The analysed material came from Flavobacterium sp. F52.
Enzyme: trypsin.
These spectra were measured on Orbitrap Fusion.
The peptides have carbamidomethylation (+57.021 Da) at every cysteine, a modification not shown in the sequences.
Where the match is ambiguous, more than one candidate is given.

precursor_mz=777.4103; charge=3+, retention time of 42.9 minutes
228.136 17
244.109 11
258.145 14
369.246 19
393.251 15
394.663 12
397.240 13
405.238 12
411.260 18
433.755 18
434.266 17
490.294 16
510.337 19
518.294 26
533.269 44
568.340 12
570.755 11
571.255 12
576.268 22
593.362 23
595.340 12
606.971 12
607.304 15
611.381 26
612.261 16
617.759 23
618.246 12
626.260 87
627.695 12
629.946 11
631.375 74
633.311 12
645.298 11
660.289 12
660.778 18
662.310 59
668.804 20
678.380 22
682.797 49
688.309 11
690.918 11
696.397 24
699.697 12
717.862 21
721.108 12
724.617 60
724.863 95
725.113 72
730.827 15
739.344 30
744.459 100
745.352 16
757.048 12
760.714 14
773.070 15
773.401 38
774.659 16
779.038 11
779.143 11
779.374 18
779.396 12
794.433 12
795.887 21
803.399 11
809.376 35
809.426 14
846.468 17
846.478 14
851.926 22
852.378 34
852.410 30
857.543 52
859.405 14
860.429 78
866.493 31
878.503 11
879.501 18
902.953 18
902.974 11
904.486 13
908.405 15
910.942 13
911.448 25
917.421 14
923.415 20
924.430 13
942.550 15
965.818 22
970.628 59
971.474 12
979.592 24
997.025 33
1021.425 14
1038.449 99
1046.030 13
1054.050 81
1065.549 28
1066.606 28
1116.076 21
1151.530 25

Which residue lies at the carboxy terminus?
K, that is, lysine.

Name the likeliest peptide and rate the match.
1. LSPVLTPTSIGLLDNFEGNSQK (confident)

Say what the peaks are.
y5 (533.269) | y6 (662.310) | y7 (809.376) | y8 (923.415) | y9 (1038.449) | y10 (1151.530) | y10^2+ (576.268) | y13^2+ (717.862) | y16^2+ (860.429) | y17^2+ (910.942) | y20^2+ (1065.549) | b4 (397.240) | b5 (510.337) | b6 (611.381) | b11 (1066.606) | y2-17 (258.145) | y9-17 (1021.425) | y15-17^2+ (803.399) | y16-17^2+ (851.926) | b6-18 (593.362) | b9-18 (878.503) | a4 (369.246) | internal PVLT (411.260) | y17^2+ M+1 (911.448)

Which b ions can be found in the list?
b4, b5, b6 and b11.

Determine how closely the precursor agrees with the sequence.
Expected m/z 777.4128; deviation -3.2 ppm.

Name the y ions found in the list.
y5, y6, y7, y8, y9, y10, y13, y16, y17 and y20.

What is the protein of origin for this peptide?
Anti-sigma-K factor rskA (BB050_03688, A0AAC9D367, Flavobacterium anhuiense), residues 204 to 225.